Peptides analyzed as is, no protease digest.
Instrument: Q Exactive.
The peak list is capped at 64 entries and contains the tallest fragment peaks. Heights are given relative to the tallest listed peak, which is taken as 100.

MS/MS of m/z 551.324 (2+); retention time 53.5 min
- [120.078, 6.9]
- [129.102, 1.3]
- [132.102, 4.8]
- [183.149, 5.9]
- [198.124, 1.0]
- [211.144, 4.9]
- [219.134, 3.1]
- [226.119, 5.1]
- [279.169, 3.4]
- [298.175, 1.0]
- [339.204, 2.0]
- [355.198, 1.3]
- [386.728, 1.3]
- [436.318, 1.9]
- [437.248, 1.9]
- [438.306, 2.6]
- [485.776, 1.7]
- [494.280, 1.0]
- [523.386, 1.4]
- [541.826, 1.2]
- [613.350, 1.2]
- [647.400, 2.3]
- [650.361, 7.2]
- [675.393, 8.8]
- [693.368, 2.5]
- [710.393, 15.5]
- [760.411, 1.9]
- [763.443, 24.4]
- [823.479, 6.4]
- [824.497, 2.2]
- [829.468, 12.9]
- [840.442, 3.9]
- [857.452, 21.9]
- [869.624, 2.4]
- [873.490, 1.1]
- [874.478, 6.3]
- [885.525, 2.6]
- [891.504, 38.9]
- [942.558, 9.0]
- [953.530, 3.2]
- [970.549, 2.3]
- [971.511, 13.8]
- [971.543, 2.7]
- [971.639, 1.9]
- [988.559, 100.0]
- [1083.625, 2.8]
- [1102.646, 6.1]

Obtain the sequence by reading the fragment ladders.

Precursor (2+) at m/z 551.324: neutral mass 1100.633 Da.

From a start of water plus a proton (19.018), the y ions read from the C-terminal end:
y1 132.102: +113.084 = L/I
y2 279.169: +147.067 = F
y? 650.361: +371.192 = an unread stretch
y? 763.443: +113.082 = L/I
y? 891.504: +128.061 = Q
y? 988.559: +97.055 = P
Difference between MH+ and the last y ion: 113.08 = L/I

The b ions, taken from the N-terminus, build up from a proton (1.007):
b2 211.144: +210.137 = a gap (could be L/I + P, in either order)
b3 339.204: +128.060 = Q
b? 823.479: +484.275 = an unread stretch
b? 970.549: +147.070 = F
Last b ion to whole peptide (MH+, less water): 113.08 = L/I

Result: LPQL<gap 371.192>FL, incomplete where a mass is shown. L = Leu or Ile.

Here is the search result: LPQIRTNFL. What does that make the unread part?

RTN weighs 371.192, for the gap of 371.192.
Calculated mass 1100.634 Da; observed 1100.633 Da.

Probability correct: 0.99
Assigned peaks: y8 = 988.559 | y7 = 891.504 | y6 = 763.443 | internal-PQIRTN = 710.393 | y5 = 650.361 | b7 = 823.479 | y7-NH3 = 874.478 | a2 = 183.149 | internal-PQ = 226.119 | b2 = 211.144 | y1 = 132.102 | y2 = 279.169 | b8 = 970.549 | b3 = 339.204 | y7-H2O^2+ = 437.248 | b8^2+ = 485.776 | y7-H2O = 873.490 | internal-PQ-CO = 198.124